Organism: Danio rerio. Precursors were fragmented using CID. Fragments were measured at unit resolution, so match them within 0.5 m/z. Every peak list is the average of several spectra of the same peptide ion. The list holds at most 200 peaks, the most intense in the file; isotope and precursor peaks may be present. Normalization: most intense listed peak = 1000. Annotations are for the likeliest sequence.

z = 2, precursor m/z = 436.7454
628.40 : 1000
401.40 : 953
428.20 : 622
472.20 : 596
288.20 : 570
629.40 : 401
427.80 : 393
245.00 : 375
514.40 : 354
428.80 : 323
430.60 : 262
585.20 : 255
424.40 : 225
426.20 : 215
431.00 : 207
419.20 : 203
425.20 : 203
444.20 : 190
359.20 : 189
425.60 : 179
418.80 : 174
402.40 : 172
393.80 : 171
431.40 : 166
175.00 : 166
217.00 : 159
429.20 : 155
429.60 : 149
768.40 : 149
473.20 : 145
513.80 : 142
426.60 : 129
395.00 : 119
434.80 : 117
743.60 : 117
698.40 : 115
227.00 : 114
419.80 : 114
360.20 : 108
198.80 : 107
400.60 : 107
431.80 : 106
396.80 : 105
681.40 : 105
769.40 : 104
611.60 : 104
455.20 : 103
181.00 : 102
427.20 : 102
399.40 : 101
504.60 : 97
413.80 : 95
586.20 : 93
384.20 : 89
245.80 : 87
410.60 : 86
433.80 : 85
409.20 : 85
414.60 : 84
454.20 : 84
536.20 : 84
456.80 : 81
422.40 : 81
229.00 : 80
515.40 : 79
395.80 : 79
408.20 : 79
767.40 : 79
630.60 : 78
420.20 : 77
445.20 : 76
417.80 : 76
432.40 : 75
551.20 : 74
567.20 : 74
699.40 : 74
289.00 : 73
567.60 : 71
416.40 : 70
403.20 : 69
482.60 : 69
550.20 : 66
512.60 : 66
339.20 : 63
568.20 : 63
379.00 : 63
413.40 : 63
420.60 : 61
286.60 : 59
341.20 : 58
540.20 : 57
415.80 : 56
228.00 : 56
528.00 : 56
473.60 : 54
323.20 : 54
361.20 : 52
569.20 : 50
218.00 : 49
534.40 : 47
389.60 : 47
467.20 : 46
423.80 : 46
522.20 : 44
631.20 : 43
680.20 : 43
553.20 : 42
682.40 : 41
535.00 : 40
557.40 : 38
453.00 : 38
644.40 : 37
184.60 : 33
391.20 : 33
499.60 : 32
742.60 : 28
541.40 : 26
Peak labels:
* 175.00 = y1 +R
* 288.20 = y2 +L
* 401.40 = y3 +I
* 514.40 = y4 +L
* 628.40 = y5 +N
* 245.00 = b2 +DE
* 359.20 = b3 +N
* 472.20 = b4 +L
* 585.20 = b5 +I
* 698.40 = b6 +L
* 227.00 = b2-H2O
* 341.20 = b3-H2O
* 454.20 = b4-H2O
* 455.20 = b4-NH3
* 567.20 = b5-H2O
* 217.00 = a2
* 428.20 = precursor-H2O 2+
* 402.40 = y3 isotope
* 473.20 = b4 isotope
* 515.40 = y4 isotope
* 586.20 = b5 isotope
* 629.40 = y5 isotope
Likeliest peptide: DENLILR (99%)
Formula: C37H65N11O13; Calculated mass: 871.4763 Da; Intensity explained: 42%; Cleavages seen: 5 of 6